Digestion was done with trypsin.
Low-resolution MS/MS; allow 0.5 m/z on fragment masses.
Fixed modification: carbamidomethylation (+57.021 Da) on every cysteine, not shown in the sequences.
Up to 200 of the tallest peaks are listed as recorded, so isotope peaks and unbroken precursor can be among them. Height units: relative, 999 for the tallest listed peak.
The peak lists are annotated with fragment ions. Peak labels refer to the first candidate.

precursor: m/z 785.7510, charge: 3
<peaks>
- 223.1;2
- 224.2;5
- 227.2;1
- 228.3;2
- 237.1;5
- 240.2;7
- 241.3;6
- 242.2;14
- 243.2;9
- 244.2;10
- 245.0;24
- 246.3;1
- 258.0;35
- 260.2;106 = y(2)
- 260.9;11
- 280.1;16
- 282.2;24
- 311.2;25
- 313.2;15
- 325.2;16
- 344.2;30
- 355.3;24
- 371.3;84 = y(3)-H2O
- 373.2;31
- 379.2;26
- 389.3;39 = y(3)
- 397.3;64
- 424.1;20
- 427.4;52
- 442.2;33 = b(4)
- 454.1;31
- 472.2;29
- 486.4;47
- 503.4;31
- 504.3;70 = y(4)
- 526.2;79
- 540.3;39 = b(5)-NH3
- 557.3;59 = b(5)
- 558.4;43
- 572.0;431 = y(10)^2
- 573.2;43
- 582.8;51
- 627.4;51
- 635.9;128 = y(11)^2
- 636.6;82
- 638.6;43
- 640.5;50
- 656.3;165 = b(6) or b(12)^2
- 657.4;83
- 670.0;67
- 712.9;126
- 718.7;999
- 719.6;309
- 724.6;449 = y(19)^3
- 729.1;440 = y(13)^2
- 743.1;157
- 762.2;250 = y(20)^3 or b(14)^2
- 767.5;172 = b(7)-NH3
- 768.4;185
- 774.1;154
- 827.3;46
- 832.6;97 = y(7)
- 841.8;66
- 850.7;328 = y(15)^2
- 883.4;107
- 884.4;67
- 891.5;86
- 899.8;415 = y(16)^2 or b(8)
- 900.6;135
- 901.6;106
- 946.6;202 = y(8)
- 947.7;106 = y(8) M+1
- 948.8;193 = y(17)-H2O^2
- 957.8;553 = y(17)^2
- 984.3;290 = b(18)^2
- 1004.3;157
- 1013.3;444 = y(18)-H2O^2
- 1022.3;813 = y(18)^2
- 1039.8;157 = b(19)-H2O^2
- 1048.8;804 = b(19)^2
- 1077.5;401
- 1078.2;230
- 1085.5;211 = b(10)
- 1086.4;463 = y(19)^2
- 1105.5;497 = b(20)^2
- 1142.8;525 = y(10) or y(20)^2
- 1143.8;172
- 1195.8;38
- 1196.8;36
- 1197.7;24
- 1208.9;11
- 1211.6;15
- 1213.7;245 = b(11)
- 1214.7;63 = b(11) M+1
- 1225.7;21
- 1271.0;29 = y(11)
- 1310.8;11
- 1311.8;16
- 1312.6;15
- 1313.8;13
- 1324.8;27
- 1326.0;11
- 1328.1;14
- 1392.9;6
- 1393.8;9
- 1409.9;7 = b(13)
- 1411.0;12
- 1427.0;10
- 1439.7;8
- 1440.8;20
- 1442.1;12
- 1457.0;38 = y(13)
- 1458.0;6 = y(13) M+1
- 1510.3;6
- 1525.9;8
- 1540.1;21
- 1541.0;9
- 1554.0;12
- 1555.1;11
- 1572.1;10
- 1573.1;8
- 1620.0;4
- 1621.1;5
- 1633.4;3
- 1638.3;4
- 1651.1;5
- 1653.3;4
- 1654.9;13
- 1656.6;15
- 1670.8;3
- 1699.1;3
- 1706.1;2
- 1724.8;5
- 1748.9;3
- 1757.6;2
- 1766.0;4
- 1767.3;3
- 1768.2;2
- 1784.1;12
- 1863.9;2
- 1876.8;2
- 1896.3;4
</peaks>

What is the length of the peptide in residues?
Peptide length = 21 residues.

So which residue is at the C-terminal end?
K, that is, lysine.

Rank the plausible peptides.
ALQEDVKDGEKPVNLSKDEIK [near certain, 99%]

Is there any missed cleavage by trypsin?
Missed after K7 and K17; count 2.